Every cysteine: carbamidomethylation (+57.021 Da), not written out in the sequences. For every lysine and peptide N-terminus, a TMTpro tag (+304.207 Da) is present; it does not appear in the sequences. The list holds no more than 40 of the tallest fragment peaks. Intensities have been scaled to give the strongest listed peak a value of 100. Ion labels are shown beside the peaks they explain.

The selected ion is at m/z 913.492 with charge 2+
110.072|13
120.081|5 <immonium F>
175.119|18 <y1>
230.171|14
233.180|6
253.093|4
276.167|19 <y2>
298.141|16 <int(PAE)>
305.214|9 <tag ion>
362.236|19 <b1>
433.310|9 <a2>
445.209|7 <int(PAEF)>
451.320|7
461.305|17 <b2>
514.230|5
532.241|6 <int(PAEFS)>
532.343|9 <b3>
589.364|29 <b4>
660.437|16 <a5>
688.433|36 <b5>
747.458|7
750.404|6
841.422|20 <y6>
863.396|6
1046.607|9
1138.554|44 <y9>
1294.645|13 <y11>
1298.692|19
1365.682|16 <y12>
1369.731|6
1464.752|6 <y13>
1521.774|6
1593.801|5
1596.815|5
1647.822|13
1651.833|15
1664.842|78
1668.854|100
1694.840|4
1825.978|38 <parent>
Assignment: GVAGVPAEFSIW(+31.99)TR, 85%; alternatively none of these, 15%
PTMs: dioxidation on W12
Theoretical neutral mass: 1824.9695 Da
Matched intensity: 52%
Cleavages seen: 8 of 13
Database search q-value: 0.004
Taxon: Homo sapiens
Order taken from the database: P6-E8, F9-W12

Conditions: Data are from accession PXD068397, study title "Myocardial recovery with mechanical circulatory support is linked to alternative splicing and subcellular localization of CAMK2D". The biological source of the sample is Homo sapiens. The protease here was trypsin. Acquisition was done on Q Exactive HF-X. The software merged each recognised isotope cluster into one peak at charge 1.